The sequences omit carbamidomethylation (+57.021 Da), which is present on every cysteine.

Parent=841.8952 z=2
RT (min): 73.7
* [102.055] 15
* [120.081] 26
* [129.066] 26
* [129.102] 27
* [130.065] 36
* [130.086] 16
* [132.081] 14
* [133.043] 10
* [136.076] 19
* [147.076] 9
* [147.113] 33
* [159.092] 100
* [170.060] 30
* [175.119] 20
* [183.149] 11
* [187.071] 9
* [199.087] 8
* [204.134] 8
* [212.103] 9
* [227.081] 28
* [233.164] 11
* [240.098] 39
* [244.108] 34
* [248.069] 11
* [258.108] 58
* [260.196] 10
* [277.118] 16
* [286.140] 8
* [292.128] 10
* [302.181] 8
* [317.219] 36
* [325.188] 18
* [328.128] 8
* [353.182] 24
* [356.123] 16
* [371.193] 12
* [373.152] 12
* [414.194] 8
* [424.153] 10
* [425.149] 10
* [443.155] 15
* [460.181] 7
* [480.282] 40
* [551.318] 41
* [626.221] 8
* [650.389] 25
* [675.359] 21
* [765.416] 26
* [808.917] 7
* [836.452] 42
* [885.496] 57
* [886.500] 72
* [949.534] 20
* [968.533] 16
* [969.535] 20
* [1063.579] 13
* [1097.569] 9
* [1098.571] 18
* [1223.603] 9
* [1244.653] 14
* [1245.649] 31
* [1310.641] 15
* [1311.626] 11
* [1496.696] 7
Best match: WGESCNLADVAYGIK
Estimated probability: 0.99
Calculated monoisotopic mass: 1681.7770 Da
Mass error: -0.7 ppm
Intensity explained: 43%
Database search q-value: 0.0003
Observed mass: 1681.776 Da
Ions assigned:
* 147.113 = y1
* 260.196 = y2
* 317.219 = y3
* 480.282 = y4
* 551.318 = y5
* 650.389 = y6
* 765.416 = y7
* 836.452 = y8
* 949.534 = y9
* 1063.579 = y10
* 1223.603 = y11
* 1310.641 = y12
* 1496.696 = y14
* 244.108 = b2
* 373.152 = b3
* 460.181 = b4
* 129.102 = y1-H2O
* 130.086 = y1-NH3
* 286.140 = int(ADV)
* 292.128 = int(AYG)
* 102.055 = immonium E
* 133.043 = immonium C(cam)
* 136.076 = immonium Y
* 159.092 = immonium W

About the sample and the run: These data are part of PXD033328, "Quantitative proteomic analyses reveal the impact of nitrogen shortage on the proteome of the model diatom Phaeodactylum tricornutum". The sample was sourced from Phaeodactylum tricornutum. Experimental condition: strain: Pt1 CCMP2561; material: cells; time: 7 days. Proteolytic enzyme: trypsin. Which instrument and fragmentation? Q Exactive HF and HCD.